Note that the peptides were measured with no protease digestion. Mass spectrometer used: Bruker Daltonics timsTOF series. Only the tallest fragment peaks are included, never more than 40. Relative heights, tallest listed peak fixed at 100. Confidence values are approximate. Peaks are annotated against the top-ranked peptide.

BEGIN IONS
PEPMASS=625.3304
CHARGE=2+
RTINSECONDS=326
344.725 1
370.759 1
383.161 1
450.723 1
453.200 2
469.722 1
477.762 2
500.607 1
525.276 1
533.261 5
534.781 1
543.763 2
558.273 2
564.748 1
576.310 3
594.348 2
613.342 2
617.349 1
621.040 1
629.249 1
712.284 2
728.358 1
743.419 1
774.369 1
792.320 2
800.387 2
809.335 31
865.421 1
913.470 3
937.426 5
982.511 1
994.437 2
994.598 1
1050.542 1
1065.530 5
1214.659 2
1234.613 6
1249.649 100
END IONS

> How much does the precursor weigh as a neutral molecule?
It comes to 1248.646 Da, via (m/z − 1.00728) × 2.

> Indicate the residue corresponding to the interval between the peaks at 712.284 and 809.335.
They sit 97.051 apart, and that matches proline (P) (residue mass 97.053).

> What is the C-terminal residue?
Tyrosine [Y].

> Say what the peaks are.
ion	m/z
y3	453.200
y9^2	533.261
b10^2	534.781
y6	712.284
y7-NH3	792.320
y7	809.335
y8	937.426
b10-H2O	1050.542
y9	1065.530
p	1249.649

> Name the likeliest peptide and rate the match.
AIKKPSGDDRY
How sure: 99%

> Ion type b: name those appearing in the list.
b10.